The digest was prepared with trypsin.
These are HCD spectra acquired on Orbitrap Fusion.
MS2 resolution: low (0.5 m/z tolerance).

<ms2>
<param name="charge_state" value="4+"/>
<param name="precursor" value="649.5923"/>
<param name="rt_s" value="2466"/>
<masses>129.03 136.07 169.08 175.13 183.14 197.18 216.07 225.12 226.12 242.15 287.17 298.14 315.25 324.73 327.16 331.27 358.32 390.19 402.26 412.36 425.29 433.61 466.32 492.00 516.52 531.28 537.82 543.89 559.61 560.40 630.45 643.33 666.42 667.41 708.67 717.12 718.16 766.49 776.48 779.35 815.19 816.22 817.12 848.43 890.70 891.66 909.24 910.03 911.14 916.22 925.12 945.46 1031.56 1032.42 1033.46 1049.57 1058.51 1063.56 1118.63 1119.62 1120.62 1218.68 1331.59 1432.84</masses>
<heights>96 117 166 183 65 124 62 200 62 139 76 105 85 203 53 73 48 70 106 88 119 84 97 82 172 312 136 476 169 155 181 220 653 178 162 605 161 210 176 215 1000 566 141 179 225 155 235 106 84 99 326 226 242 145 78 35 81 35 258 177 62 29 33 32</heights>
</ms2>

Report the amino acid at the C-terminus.
R, that is, arginine.

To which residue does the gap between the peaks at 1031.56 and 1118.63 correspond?
The peaks are 87.07 apart, matching serine (S) with residue mass 87.03.

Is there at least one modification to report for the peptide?
Negative.

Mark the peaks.
- 175.13: y1
- 197.18: a2
- 225.12: b2
- 390.19: b8^2+
- 402.26: y6^2+
- 425.29: y3
- 516.52: y8^2+
- 543.89: y14^3+
- 666.42: y5
- 667.41: y5 isotope
- 717.12: y12^2+
- 766.49: y13^2+
- 779.35: b8
- 815.19: y14^2+
- 848.43: b9-H2O
- 909.24: y16^2+
- 1031.56: y8
- 1032.42: y8 isotope
- 1118.63: y9
- 1119.62: y9 isotope
- 1331.59: y11
- 1432.84: y12

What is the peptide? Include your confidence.
HSPLSSGISTPVTNVSPMHLQHIR [99%]

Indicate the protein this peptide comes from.
KN motif and ankyrin repeat domains 1 (Kank1, E9Q238), residues 241 to 264.

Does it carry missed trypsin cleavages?
None present.

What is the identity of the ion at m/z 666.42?
m/z 666.42 corresponds to y5, i.e. the last 5 residues (LQHIR), charge 1+.

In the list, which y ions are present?
y1, y3, y5, y6, y8, y9, y11, y12, y13, y14 and y16.